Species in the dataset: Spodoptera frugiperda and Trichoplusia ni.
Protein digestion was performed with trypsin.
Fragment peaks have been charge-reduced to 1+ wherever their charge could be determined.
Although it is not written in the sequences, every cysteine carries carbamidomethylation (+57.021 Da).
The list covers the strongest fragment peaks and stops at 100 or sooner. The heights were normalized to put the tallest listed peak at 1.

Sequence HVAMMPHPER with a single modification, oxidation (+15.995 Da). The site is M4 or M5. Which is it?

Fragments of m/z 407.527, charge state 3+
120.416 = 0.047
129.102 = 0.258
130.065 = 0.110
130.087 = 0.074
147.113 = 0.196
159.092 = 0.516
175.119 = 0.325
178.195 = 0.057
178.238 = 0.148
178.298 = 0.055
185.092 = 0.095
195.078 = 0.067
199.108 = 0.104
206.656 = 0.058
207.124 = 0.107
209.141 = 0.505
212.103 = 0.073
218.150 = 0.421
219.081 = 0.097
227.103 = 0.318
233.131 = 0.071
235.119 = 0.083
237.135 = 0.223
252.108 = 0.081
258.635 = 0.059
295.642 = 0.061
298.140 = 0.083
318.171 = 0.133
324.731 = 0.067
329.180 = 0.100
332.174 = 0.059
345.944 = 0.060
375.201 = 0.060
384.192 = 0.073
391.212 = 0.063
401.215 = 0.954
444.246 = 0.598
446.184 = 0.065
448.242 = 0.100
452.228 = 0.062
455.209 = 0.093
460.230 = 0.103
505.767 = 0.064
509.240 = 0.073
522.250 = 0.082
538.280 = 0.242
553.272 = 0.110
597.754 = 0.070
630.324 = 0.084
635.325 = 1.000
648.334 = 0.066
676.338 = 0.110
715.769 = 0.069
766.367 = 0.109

What is seen for b4 at 455.209 and y6 at 766.367 fits M4 and does not fit M5. Modification site M4, peptide HVAM[Oxidation]MPHPER.

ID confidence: confident, 98%
Ions assigned:
y5 635.33
y3 401.22
a2 209.14
y1 175.12
int PE 227.10
y4 538.28
b2 237.14
y5++ 318.17
y6 766.37
int PH-CO 207.12
int PE-CO 199.11
int AM[Oxidation] 219.08
b4 455.21
int PH 235.12
b5-CH4SO 522.25
y3-NH3 384.19
b4-CH4SO 391.21
int PHP 332.17